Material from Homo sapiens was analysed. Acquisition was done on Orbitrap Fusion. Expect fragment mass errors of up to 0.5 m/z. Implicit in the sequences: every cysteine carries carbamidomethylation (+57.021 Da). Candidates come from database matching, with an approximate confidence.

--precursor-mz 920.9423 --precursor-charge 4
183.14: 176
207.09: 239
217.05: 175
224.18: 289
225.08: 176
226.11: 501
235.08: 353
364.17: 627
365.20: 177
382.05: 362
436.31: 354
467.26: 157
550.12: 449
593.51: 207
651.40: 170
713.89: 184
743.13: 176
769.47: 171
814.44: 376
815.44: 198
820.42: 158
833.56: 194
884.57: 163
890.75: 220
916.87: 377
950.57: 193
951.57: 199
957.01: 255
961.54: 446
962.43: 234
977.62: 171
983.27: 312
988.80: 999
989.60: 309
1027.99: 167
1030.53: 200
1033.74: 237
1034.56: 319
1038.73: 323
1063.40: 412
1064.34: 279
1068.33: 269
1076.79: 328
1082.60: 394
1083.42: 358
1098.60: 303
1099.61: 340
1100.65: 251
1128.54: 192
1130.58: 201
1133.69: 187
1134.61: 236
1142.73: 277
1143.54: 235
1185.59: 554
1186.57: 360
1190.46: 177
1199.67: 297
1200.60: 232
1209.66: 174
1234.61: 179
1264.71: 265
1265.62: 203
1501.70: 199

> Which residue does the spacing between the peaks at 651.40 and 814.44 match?
Difference 163.04, in line with tyrosine (Y) (residue mass 163.06).

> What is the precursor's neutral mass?
Applying (m/z − 1.00728) × 4 yields 3679.740 Da.

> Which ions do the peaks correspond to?
ion	m/z
a2	207.09
b2-H2O	217.05
y2	226.11
b2	235.08
b3-H2O	364.17
b3-H2O M+1	365.20
b3	382.05
y4	436.31
a4	467.26
y10²⁺	593.51
y6	651.40
y13²⁺	743.13
b13²⁺	769.47
y7	814.44
b14²⁺	833.56
y8	961.54
y8 M+1	962.43
y26³⁺	988.80
b28³⁺	1082.60
y9	1098.60
a10	1130.58
b20-H2O²⁺	1133.69
b20²⁺	1142.73
y10	1185.59
y10 M+1	1186.57

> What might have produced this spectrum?
  FSFLSK[Label:13C(6)15N(2)]PVDENHQQDGDEDSLVSHFYTNPIAK[Label:13C(6)15N(2)] (99%)